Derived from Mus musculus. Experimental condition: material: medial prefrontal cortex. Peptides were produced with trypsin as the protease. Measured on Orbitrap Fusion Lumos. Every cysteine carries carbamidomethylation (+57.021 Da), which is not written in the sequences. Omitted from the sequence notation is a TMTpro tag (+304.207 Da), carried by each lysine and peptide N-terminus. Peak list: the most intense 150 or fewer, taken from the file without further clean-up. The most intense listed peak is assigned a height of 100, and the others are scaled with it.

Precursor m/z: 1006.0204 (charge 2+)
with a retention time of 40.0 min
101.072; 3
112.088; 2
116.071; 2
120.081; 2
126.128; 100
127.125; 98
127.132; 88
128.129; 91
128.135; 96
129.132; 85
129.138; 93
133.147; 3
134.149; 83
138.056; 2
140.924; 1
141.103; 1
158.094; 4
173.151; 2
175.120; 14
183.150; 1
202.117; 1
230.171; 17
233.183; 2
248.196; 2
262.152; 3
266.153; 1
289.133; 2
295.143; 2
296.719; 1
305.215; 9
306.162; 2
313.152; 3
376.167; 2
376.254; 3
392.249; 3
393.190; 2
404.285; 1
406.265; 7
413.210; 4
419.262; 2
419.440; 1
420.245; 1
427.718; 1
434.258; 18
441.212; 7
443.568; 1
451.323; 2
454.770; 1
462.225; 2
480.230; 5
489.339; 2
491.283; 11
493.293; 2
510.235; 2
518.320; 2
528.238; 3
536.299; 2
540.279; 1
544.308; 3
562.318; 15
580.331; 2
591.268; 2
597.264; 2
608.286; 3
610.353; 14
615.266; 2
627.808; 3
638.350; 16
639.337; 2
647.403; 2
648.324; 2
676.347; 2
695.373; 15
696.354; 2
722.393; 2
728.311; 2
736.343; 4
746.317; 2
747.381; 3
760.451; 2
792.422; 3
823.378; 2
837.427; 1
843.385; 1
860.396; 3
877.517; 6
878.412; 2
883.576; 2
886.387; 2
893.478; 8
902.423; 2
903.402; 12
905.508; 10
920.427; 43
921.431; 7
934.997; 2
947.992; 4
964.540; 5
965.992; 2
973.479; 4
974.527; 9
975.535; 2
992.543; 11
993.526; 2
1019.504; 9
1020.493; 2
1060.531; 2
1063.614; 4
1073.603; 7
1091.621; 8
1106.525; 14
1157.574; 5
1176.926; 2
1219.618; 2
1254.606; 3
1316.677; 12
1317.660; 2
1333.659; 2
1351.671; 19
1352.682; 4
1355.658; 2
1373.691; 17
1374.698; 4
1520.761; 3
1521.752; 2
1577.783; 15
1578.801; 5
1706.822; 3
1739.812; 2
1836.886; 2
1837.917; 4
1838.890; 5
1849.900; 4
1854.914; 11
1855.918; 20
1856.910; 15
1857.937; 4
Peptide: EGFGPLSVPSQQSSMR
ID confidence: 0.99
PTMs: only the fixed ones; Theoretical neutral mass: 2010.0165 Da; Error: +4.8 ppm; Cleavages seen: 15 of 15; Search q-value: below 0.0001; Protein: Rab11 family-interacting protein 5 (Rab11fip5, Q6ZQ33); Location: 1054-1069; Neutral mass: 2010.026 Da; Order not fixed by the main ion series: none
Labelled peaks: 101.072 immonium Q, 112.088 immonium R-NH3, 120.081 immonium F, 126.128 tag reporter, 127.125 tag reporter, 127.132 tag reporter, 128.129 tag reporter, 128.135 tag reporter, 129.132 tag reporter, 129.138 tag reporter, 133.147 tag reporter, 134.149 tag reporter, 158.094 y1-NH3+, 175.120 y1+, 289.133 y2-NH3+, 295.143 int PSQ-H2O, 305.215 whole tag, 306.162 y2+, 313.152 int PSQ, 376.167 y3-NH3+, 393.190 y3+, 406.265 a1+, 434.258 b1+, 441.212 int PSQQ, 480.230 y4+, 491.283 b2+, 591.268 y5-NH3+, 608.286 y5+, 610.353 a3+, 638.350 b3+, 695.373 b4+, 736.343 y6+, 792.422 b5+, 823.378 y7+, 877.517 a6+, 902.423 y8-H2O+, 903.402 y8-NH3+, 905.508 b6+, 920.427 y8+, 921.431 y8+ isotope, 974.527 b7-H2O+, 975.535 b7-H2O+ isotope, 992.543 b7+, 1019.504 y9+, 1063.614 a8+, 1073.603 b8-H2O+, 1091.621 b8+, 1106.525 y10+, 1219.618 y11+, 1316.677 y12+, 1373.691 y13+, 1374.698 y13+ isotope, 1520.761 y14+, 1521.752 y14+ isotope, 1577.783 y15+